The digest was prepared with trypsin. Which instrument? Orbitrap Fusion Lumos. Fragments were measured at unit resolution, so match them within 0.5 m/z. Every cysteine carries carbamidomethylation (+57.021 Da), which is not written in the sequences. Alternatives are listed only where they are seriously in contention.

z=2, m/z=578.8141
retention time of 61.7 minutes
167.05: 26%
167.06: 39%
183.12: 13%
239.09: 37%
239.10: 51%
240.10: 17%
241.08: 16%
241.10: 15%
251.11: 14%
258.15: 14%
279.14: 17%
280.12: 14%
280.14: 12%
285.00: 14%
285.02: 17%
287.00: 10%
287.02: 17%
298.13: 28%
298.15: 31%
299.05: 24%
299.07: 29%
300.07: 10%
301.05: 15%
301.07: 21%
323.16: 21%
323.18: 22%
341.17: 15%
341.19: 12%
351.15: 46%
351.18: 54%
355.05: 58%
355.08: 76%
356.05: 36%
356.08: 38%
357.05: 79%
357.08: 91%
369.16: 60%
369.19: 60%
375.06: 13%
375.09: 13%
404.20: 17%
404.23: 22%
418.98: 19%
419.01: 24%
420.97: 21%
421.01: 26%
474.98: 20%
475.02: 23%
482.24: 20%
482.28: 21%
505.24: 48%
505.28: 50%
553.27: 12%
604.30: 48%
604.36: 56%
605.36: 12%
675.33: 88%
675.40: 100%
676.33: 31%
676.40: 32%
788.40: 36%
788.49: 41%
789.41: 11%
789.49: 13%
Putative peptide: (-17.03)-QVSALAVTGAEK
Certainty: very high, 99%
Modified residues: cyclisation to pyroglutamate on the N-terminus
Molecular formula: C50H85N13O18
Calculated monoisotopic mass: 1155.6136 Da
Error: +0.1 ppm
Explained intensity: 27%
Cleavages seen: 6 of 11
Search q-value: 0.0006
Assignments:
404.23  y4
505.28  y5
604.36  y6
675.40  y7
788.49  y8
298.15  b3
369.19  b4
482.28  b5
553.27  b6
258.15  y2-H2O
351.18  b4-H2O
183.12  a2
341.17  a4
605.36  y6 13C
676.33  y7 13C
789.41  y8 13C